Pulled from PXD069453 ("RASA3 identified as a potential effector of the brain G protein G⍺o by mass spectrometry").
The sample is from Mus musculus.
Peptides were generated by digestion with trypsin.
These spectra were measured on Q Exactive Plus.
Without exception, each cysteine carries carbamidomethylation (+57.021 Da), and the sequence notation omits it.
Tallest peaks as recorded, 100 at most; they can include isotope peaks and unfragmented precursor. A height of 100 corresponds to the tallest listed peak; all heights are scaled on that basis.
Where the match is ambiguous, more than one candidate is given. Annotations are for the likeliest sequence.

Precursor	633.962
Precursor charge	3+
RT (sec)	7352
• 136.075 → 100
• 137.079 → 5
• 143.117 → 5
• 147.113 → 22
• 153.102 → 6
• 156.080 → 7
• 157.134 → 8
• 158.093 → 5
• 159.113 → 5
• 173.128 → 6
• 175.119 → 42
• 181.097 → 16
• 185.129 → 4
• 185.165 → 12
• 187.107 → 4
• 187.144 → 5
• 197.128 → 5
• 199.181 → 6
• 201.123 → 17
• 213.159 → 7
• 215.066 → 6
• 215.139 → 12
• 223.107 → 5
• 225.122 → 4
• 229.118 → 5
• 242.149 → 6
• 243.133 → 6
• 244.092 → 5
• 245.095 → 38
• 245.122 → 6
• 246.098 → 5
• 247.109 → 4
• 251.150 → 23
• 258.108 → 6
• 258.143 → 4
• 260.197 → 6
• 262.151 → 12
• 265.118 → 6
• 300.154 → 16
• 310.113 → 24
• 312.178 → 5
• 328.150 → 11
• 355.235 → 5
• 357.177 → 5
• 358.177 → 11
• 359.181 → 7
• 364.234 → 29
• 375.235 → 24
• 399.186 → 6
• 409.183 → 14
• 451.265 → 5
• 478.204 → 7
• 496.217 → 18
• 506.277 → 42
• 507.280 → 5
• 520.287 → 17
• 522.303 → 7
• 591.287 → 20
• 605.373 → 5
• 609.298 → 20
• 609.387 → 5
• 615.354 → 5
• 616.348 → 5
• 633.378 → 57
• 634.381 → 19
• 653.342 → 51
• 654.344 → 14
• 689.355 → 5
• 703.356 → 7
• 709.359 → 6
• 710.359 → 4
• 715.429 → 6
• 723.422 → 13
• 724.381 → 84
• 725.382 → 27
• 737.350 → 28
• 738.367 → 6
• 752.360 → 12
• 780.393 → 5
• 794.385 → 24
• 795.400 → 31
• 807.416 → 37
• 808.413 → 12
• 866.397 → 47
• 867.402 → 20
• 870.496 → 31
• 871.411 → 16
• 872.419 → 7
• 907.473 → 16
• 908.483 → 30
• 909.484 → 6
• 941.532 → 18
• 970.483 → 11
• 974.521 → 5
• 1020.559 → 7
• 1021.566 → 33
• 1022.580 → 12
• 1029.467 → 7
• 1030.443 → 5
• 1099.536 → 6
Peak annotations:
mz,ion
136.08,Imm-Y
724.38,y6
653.34,y5
866.40,b8
506.28,y4
175.12,y1
807.42,y7-CH4SO
737.35,b7
725.38,y6 isotope
375.24,y3
310.11,b3
609.30,b6
591.29,b6-H2O
867.40,b8 isotope
496.22,b5
201.12,SL internal
871.41,y7
654.34,y5 isotope
409.18,b4
262.15,y2
808.41,y7-CH4SO isotope
970.48,y8-CH4SO
1029.47,b9
478.20,b5-H2O
872.42,y7 isotope
258.11,QE internal
709.36,a7
245.12,y2-NH3
242.15,LQ internal
173.13,SL-CO internal
158.09,y1-NH3
507.28,y4 isotope
159.11,VS-CO internal
137.08,Imm-Y isotope
710.36,a7 isotope
187.11,VS internal
ID: DGHVSLQEYM(+15.99)AFMISR, near certain, 99%
Modifications: oxidation on M10 | Formula: C82H126N22O26S2 | Matched intensity: 51% | Protein: Spectrin alpha chain, non-erythrocytic 1 (Sptan1, P16546) | Position in protein: 2383-2398 | Species: Mus musculus | Order not fixed by the main ion series: D1-H3